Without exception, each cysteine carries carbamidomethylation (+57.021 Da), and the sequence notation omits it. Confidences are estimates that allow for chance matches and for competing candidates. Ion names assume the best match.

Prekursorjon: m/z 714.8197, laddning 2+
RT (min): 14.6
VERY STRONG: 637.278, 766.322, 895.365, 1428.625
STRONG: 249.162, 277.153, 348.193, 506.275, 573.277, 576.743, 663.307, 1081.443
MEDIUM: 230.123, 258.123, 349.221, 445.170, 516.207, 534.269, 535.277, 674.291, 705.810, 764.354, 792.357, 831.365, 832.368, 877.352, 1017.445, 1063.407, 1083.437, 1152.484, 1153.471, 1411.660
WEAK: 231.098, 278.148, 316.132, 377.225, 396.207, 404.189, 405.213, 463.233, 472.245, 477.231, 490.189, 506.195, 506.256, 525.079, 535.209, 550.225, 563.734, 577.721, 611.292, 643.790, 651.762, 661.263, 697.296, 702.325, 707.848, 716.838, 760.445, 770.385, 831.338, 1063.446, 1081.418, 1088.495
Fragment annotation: a2 249.16, internal AW 258.12, b2 277.15, b3 348.19, internal WEE 445.17, a4 506.28, internal AWEE 516.21, b4 534.27, internal YAWE 550.23, y5-CH4SO 573.28, y9(2+) 576.74, y5 637.28, b5 663.31, y6-CH4SO 702.33, precursor-H2O(2+) 705.81, y6 766.32, b6 792.36, y7-CH4SO 831.37, y7-H2O 877.35, y7 895.37, y8-CH4SO 1017.45, y8-H2O 1063.45, y8 1081.44, y9 1152.48, precursor 1428.63
ID: LYAWEEPM[Oxidation]M[Oxidation]AR, 0.99
Precursor mass error: +2.4 ppm; Matched intensity: 77%; Bonds covered: 5 of 10; Organism: Saccharomyces cerevisiae

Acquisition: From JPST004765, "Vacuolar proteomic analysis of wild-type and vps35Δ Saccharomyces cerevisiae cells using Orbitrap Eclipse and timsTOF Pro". The sample was taken from Saccharomyces cerevisiae. Proteins were cut into peptides with trypsin.